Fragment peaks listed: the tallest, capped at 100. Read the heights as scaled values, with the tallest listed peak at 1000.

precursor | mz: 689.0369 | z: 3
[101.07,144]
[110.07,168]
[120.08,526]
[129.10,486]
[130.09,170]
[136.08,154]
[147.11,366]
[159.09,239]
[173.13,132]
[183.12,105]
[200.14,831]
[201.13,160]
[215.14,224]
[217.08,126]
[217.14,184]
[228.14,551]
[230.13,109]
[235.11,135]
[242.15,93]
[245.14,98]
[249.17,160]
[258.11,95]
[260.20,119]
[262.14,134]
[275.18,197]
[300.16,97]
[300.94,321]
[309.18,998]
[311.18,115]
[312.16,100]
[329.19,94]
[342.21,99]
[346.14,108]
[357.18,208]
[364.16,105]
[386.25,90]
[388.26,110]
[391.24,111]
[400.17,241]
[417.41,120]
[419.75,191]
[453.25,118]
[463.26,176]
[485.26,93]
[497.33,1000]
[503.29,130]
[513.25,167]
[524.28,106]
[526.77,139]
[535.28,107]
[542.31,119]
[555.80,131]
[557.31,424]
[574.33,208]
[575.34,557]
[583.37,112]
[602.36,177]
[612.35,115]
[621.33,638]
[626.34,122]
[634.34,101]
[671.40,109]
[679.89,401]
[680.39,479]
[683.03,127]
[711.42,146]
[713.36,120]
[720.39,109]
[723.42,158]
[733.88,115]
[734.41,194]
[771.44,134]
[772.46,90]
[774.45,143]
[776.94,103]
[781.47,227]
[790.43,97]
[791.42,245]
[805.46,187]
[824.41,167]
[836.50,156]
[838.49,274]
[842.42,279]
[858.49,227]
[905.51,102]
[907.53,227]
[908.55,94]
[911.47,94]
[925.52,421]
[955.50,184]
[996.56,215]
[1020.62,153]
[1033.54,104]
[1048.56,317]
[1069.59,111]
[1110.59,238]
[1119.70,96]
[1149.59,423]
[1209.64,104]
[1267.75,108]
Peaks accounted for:
110.07 immonium H
120.08 immonium F
129.10 y1-H2O+
130.09 y1-NH3+
147.11 y1+
215.14 y4-NH3++
235.11 a2+
260.20 y2+
357.18 b6++
391.24 y7++
400.17 b3+
419.75 y8++
463.26 y9++
485.26 a4+
513.25 b4+
535.28 b9++
555.80 y11++
583.37 y5+
612.35 y12++
626.34 b5+
683.03 precursor-H2O+++
713.36 b6+
720.39 y14++
776.94 y15++
781.47 y7+
824.41 b7-H2O+
838.49 y8+
842.42 b7+
925.52 y9+
955.50 b8+
996.56 y10+
1110.59 y11+
Putative IDs:
1) FDHLLSEINASGPTHSVLK - very strong
PTMs: none | Elemental formula: C92H145N25O29 | Monoisotopic mass: 2064.0640 Da | Error: +12.0 ppm | Observed mass: 2064.089 Da
Probably co-isolated: NLTDQALPYVDK, 2+, precursor 688.87. Ions: b2+ 228.14, y2+ 262.14, b3+ 329.19, y4+ 524.28, y5+ 621.33, y6+ 734.41, y10+ 1149.59

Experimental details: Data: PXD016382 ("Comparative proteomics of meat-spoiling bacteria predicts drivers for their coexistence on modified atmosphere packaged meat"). Sample conditions: material: bacterial cells; medium: meat simulation medium; time: exponential growth phase. Digest: trypsin. Instrument and fragmentation method: Q Exactive HF-X, HCD.